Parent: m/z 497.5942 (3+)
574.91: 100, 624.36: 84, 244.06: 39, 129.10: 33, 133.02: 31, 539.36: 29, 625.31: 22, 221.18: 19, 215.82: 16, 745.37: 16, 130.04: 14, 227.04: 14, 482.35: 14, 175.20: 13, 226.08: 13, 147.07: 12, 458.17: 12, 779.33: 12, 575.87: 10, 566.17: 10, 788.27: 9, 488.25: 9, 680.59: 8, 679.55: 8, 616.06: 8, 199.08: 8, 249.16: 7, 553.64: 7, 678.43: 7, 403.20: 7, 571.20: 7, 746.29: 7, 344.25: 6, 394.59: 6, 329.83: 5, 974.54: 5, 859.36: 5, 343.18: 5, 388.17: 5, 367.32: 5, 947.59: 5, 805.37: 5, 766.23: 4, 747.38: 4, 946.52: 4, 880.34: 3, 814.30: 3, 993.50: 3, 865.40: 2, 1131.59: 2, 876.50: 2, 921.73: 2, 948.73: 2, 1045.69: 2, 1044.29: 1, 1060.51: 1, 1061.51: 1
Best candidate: DQVANSAFVERVR
Match probability: 0.99
Could also be: none found
Mods: none
Precursor error: -2.0 ppm
Share of listed intensity explained: 55%
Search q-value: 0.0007
Ion assignments: y1 +R = 175.20; y3 2+ +RV = 215.82; y5 2+ +VE = 329.83; y6 +F = 805.37; y6 2+ = 403.20; y7 +A = 876.50; y8 2+ +S = 482.35; y9 2+ +N = 539.36; y10 2+ +A = 574.91; y11 2+ +V = 624.36; b2 +DQ = 244.06; b3 +V = 343.18; b10 = 1061.51; y8-NH3 = 946.52; y10-NH3 = 1131.59; y12-H2O 2+ = 679.55; b2-H2O = 226.08; b2-NH3 = 227.04; b9-H2O 2+ or b9-NH3 2+ = 458.17; y10-H2O 2+ or y10-NH3 2+ = 566.17

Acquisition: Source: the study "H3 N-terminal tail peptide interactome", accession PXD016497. This sample is of Xenopus laevis origin. Sample details: material: egg extract; extract: biotinylated H3.3 N-terminal tail peptide pull-down, streptavidin beads. Protein digestion was performed with trypsin. Peptides were fragmented with HCD and the spectra were recorded on Orbitrap Fusion. Fragment tolerance: 0.5 m/z.